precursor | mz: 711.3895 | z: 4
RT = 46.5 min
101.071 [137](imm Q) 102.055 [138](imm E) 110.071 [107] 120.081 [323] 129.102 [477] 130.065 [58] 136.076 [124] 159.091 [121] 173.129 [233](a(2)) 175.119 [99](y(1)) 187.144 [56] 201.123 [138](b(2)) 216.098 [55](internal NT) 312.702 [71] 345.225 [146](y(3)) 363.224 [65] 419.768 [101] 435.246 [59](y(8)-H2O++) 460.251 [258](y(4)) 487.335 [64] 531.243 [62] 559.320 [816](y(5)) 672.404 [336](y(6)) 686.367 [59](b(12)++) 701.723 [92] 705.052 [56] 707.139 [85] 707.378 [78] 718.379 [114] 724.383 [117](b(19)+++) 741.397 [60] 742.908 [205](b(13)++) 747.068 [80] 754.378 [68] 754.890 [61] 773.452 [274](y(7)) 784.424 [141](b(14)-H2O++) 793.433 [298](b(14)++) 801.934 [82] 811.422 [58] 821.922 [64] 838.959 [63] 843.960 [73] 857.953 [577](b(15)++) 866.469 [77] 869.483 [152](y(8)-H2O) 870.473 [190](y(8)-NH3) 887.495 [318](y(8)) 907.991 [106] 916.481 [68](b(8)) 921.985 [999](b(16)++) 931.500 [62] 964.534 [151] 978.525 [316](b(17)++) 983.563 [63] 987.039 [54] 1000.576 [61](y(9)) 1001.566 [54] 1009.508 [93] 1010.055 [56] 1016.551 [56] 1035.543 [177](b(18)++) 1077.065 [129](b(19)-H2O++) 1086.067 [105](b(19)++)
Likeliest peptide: TVTIRSEEVREALTEQLNTIVDAVR
Posterior probability: 99%
Modified residues: none
Calculated monoisotopic mass: 2841.5196 Da
Bond coverage: 14 of 24
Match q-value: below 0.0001
Protein's organism: Akkermansia muciniphila
Order not fixed by the main ion series: T1-V2, T3-E8, V9-A12, A23-V24

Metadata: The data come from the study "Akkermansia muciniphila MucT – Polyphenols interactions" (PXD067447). The sample analysed here came from Akkermansia muciniphila ATCC BAA-835. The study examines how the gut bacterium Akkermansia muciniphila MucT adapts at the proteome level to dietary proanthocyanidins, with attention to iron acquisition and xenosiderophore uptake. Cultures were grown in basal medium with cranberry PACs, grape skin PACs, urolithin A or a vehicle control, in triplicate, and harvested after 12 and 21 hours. Conditions of this sample: strain: MucT (ATCC BAA-835); material: cells; medium: basal medium; treatment: vehicle control; time: 12 h. For digestion, trypsin was used. The instrument in this experiment was Orbitrap Exploris 480; ions were fragmented by HCD.